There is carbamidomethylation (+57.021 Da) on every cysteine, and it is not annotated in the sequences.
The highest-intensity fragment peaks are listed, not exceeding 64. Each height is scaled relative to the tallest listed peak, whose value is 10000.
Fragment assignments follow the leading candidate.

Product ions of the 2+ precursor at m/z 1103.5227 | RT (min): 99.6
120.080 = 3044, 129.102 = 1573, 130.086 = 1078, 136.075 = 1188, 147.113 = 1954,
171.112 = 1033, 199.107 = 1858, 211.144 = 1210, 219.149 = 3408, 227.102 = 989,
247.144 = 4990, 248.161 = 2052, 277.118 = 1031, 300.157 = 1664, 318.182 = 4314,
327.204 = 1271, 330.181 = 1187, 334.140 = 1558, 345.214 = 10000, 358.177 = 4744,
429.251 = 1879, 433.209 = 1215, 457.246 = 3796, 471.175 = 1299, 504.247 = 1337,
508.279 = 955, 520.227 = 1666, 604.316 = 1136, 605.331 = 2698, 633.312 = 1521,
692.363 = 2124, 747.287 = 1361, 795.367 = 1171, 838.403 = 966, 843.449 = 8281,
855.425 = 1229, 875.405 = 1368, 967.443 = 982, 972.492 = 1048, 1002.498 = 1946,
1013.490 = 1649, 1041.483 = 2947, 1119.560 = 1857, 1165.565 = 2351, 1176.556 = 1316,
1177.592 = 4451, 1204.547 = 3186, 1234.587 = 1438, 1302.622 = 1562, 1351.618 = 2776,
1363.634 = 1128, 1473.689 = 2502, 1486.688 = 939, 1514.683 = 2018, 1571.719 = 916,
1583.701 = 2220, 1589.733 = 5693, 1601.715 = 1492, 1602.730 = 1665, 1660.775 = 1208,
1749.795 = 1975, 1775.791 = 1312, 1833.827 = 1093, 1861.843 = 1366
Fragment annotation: 147.113 y1 +K; 520.227 y4 +EED; 633.312 y5 +L; 843.449 y7 +PL; 972.492 y8 +E; 1119.560 y9 +F; 1363.634 y11 +ED; 1589.733 y13 +PE; 795.367 y13++; 1660.775 y14 +A; 1775.791 y15 +D; 247.144 b2 +FV; 318.182 b3 +A; 129.102 y1-H2O; 130.086 y1-NH3; 1571.719 y13-H2O; 219.149 a2; 300.157 internal AID; 471.175 internal PEED; 747.287 internal PEEDFE; 120.080 imm(F)
Leading candidate: FVAIDAPEEDFEPLLEEDK
Estimated probability: 99%
Modifications: none; Chemical formula: C100H148N20O36; Precursor error: -2.6 ppm; Explained intensity: 37%; Bond coverage: 12 of 18; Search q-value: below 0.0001; Species: Toxoplasma gondii; Measured neutral mass: 2205.031 Da; Order taken from the database: F1-V2, P7-E8, E9-D10, P13-L14, E16-D18

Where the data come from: The sample was taken from Toxoplasma gondii ME49. Experimental condition: strain: ME49; extract: in-gel tryptic digest. Digested with trypsin. Acquisition was done on Orbitrap Eclipse.